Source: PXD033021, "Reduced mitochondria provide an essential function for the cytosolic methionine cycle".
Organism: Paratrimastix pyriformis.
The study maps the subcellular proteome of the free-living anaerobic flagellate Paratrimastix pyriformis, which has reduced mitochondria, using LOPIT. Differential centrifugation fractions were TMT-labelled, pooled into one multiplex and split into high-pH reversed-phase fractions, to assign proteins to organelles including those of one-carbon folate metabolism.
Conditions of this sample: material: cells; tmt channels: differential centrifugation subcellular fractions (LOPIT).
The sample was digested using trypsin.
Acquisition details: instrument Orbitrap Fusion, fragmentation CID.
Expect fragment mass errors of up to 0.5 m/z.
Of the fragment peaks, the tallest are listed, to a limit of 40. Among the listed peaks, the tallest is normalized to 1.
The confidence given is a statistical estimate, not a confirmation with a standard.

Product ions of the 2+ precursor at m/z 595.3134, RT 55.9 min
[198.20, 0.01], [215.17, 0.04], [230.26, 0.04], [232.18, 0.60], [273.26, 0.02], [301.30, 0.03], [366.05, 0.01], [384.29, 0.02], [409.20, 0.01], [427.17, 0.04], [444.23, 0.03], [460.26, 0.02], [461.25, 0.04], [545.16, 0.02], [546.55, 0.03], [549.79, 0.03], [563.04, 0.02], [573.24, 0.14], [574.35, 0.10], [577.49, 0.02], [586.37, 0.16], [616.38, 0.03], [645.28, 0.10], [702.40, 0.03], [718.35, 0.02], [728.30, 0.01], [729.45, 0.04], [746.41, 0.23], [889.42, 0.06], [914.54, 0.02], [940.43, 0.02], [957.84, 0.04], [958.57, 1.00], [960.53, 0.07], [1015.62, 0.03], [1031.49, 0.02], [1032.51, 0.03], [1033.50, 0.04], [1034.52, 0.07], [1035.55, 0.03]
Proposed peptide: [+229.1629]-AC[+57.0215]LATPDGR, probability 99%
PTMs: a TMT 6/10/11-plex tag on the N-terminus and carbamidomethylation on C2; Monoisotopic mass: 1188.6124 Da; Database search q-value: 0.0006; From protein: 4-hydroxyphenylacetate decarboxylase-activating enzyme fusion protein (PAPYR_2001, A0ABQ8UUK9); Organism: Paratrimastix pyriformis
Matched peaks: 215.17 [y2-NH3], 232.18 [y2], 273.26 [a1], 301.30 [b1], 427.17 [y4-NH3], 444.23 [y4], 461.25 [b2], 545.16 [y5], 574.35 [b3], 586.37 [precursor-H2O²⁺], 616.38 [y6], 645.28 [b4], 729.45 [y7], 746.41 [b5], 889.42 [y8], 940.43 [b7-H2O], 958.57 [b7], 1015.62 [b8]